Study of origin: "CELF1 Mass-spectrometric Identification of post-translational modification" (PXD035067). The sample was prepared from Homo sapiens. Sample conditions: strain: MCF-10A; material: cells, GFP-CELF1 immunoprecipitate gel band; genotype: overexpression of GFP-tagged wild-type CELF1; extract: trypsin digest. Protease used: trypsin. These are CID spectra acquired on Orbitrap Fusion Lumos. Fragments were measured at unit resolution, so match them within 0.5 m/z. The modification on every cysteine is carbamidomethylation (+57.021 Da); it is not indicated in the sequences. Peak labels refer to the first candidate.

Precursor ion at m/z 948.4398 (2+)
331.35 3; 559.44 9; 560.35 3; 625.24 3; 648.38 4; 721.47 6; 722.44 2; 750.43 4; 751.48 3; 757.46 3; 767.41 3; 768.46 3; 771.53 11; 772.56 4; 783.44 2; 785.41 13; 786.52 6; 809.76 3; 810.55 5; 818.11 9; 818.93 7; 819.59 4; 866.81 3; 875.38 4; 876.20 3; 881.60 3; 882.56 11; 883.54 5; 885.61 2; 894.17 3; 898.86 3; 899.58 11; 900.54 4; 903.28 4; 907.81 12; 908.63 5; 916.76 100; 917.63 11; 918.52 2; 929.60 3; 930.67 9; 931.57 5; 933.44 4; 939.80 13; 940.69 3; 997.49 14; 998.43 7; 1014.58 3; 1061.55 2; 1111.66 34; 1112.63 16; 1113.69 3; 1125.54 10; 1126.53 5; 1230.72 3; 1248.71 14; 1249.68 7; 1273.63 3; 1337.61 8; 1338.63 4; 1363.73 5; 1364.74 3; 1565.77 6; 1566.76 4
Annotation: 331.35 y3; 559.44 y5; 560.35 y5 isotope; 648.38 b6; 757.46 a7; 767.41 b7-H2O; 768.46 b7-NH3; 771.53 y7; 772.56 y7 isotope; 785.41 b7; 786.52 b7 isotope; 818.11 y15++; 881.60 y8-H2O; 882.56 b8 or y8-NH3; 899.58 y8; 900.54 y8 isotope; 939.80 p-H2O++; 997.49 b9; 998.43 b9 isotope; 1014.58 y9; 1111.66 y10; 1112.63 y10 isotope; 1125.54 b10; 1126.53 b10 isotope; 1230.72 y11-H2O; 1248.71 y11; 1249.68 y11 isotope; 1337.61 b12; 1338.63 b12 isotope; 1363.73 y12; 1364.74 y12 isotope; 1565.77 b14; 1566.76 b14 isotope
Putative peptide: M(ox)NGTLDHPDQPDLDAIK (prob. 99%)
Monoisotopic mass: 1894.8731 Da
Intensity explained: 53%
Cleavages seen: 9 of 16
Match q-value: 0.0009
From protein: CUGBP Elav-like family member 1 (CELF1, Q92879)
Residues: 1-17
Protein's organism: Homo sapiens
Measured neutral mass: 1894.865 Da